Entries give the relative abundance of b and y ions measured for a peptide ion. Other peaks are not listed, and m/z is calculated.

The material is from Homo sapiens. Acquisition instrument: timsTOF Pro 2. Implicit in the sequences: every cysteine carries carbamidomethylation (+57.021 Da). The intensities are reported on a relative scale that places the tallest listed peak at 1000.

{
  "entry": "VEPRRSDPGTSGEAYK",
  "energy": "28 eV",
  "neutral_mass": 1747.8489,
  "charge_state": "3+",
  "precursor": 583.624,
  "peak_list": [[381.213,239,"y(3)"],[420.720,1000,"b(7)^2"],[620.307,223,"b(12)^2"],[684.829,302,"b(13)^2"],[720.347,566,"b(14)^2"],[755.357,146,"y(7)"],[801.879,332,"b(15)^2"],[840.432,237,"b(7)"],[909.431,327,"y(9)"],[1520.745,25,"y(14)"]]
}

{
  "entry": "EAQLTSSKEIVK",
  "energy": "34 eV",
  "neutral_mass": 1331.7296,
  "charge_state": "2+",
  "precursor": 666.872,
  "peak_list": [[329.146,53,"b(3)"],[359.265,479,"y(3)"],[488.308,421,"y(4)"],[543.277,1000,"b(5)"],[630.309,335,"b(6)"],[703.435,273,"y(6)"],[790.467,564,"y(7)"],[891.515,416,"y(8)"],[1004.599,167,"y(9)"],[1087.563,196,"b(10)"],[1186.631,646,"b(11)"],[1203.694,359,"y(11)"]]
}

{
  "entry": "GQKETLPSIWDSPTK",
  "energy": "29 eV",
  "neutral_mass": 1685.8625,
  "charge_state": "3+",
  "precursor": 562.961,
  "peak_list": [[329.182,296,"b(6)^2"],[345.213,370,"y(3)"],[423.721,393,"y(7)^2"],[432.245,355,"y(4)"],[515.764,304,"y(9)^2"],[544.273,470,"b(5)"],[547.272,315,"y(5)"],[628.320,259,"b(11)^2"],[657.357,330,"b(6)"],[733.352,1000,"y(6)"],[751.398,359,"y(13)^2"],[841.441,407,"b(8)"],[846.436,337,"y(7)"],[933.468,252,"y(8)"],[954.525,189,"b(9)"],[1030.520,281,"y(9)"],[1143.604,252,"y(10)"]]
}

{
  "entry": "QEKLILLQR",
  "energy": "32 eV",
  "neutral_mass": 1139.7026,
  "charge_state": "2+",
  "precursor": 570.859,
  "peak_list": [[258.108,1000,"b(2)"],[529.346,791,"y(4)"],[612.372,411,"b(5)"],[642.430,721,"y(5)"],[725.456,698,"b(6)"],[755.514,597,"y(6)"],[838.540,318,"b(7)"],[883.609,806,"y(7)"],[1012.651,550,"y(8)"]]
}

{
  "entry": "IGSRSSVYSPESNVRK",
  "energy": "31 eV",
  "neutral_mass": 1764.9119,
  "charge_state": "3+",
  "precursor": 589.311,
  "peak_list": [[258.145,598,"b(3)"],[302.182,1000,"y(5)^2"],[344.193,525,"b(7)^2"],[402.282,397,"y(3)"],[414.246,503,"b(4)"],[415.230,643,"y(7)^2"],[458.746,670,"y(8)^2"],[469.241,564,"b(9)^2"],[516.325,313,"y(4)"],[540.278,525,"y(9)^2"],[588.310,536,"b(6)"],[589.812,916,"y(10)^2"],[603.357,698,"y(5)"],[687.378,547,"b(7)"],[732.400,737,"y(6)"],[826.921,598,"y(15)^2"],[829.453,793,"y(7)"],[850.442,631,"b(8)"],[916.485,643,"y(8)"],[937.474,581,"b(9)"],[1163.569,285,"b(11)"]]
}

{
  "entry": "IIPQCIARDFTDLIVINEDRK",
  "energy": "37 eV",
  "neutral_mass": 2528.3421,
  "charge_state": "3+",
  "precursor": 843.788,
  "peak_list": [[534.287,1000,"b(9)^2"],[607.841,604,"y(10)^2"],[658.364,385,"y(11)^2"],[772.401,802,"b(13)^2"],[902.981,690,"y(15)^2"],[1039.539,642,"y(17)^2"],[1103.568,685,"y(18)^2"],[1214.635,444,"b(10)"],[1214.674,294,"y(10)"],[1315.683,471,"b(11)"]]
}

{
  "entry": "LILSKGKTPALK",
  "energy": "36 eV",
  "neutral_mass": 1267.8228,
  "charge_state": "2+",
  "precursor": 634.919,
  "peak_list": [[227.175,503,"b(2)"],[260.197,514,"y(2)"],[340.259,586,"b(3)"],[427.292,497,"b(4)"],[428.287,749,"y(4)"],[529.334,520,"y(5)"],[555.386,436,"b(5)"],[612.408,397,"b(6)"],[657.429,492,"y(6)"],[714.451,1000,"y(7)"],[740.503,397,"b(7)"],[841.551,508,"b(8)"],[842.546,497,"y(8)"],[929.578,581,"y(9)"],[1009.640,313,"b(10)"],[1042.662,525,"y(10)"],[1122.724,330,"b(11)"],[1155.746,274,"y(11)"]]
}